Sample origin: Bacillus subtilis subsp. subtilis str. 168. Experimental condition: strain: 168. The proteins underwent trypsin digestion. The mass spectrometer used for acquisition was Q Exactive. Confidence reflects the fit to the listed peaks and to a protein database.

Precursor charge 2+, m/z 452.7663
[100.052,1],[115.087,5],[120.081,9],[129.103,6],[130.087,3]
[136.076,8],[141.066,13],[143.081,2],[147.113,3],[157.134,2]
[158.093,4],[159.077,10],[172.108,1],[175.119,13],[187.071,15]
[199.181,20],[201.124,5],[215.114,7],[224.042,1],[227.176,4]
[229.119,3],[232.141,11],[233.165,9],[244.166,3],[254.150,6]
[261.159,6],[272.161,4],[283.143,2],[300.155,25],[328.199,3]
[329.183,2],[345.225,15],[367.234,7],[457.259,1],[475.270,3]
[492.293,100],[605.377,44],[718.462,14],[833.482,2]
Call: ADLIFIGR (confidence 99%)
Mods: none
Calculated mass: 903.5178 Da
Mass error: +0.3 ppm
Stretches of unproven order: none
Fragment annotation: 175.119 [y1]; 232.141 [y2]; 345.225 [y3]; 492.293 [y4]; 605.377 [y5]; 718.462 [y6]; 833.482 [y7]; 187.071 [b2]; 300.155 [b3]; 158.093 [y1-NH3]; 215.114 [y2-NH3]; 328.199 [y3-NH3]; 475.270 [y4-NH3]; 159.077 [a2]; 272.161 [a3]; 199.181 [int(LI-CO)]; 201.124 [int(DL-CO)]; 227.176 [int(LI)]; 229.119 [int(DL)]; 233.165 [int(IF-CO)]; 261.159 [int(IF)]; 120.081 [imm F]